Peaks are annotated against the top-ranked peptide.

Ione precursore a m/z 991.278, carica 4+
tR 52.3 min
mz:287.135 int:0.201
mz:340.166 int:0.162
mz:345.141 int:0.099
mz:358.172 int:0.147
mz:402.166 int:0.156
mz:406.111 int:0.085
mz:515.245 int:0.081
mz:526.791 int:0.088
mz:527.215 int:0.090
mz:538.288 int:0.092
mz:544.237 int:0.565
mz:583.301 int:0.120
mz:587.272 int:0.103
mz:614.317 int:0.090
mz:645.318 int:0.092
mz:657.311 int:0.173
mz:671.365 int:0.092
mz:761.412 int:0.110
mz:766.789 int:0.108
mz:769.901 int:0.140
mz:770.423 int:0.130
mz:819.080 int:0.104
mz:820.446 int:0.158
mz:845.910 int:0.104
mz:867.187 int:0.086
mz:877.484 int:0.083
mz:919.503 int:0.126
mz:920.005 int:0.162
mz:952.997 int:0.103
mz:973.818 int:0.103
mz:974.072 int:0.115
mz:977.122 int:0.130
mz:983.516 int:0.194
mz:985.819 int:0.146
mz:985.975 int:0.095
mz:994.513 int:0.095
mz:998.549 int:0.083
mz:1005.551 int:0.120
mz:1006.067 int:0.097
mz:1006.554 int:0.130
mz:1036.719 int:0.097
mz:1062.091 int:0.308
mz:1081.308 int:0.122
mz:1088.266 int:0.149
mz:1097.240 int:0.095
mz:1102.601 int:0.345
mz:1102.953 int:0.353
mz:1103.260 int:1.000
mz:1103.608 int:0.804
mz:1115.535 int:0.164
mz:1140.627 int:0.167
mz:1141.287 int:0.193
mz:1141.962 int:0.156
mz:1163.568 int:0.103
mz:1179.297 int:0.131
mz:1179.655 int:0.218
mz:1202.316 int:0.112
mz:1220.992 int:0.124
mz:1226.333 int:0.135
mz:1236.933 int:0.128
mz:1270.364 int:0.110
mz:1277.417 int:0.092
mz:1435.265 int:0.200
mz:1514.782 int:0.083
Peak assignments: 287.135 = b3, 340.166 = b4-H2O, 345.141 = int SAAD, 358.172 = b4, 544.237 = b6, 657.311 = b7, 769.901 = y13²⁺, 919.503 = y16²⁺, 920.005 = y16²⁺ iso1, 1005.551 = y18²⁺, 1062.091 = y19²⁺, 1102.601 = y30³⁺, 1202.316 = y33³⁺
Top candidate: [+43.0058]-VGSAADIPINISETDLSLLTATVVPPSGREEPC[+57.0215]LLKR
Certainty: 35%

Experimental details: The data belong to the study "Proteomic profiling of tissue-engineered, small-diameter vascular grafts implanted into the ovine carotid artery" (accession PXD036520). Sample source (organism): Ovis aries. Digested with trypsin. The instrument used was timsTOF Pro.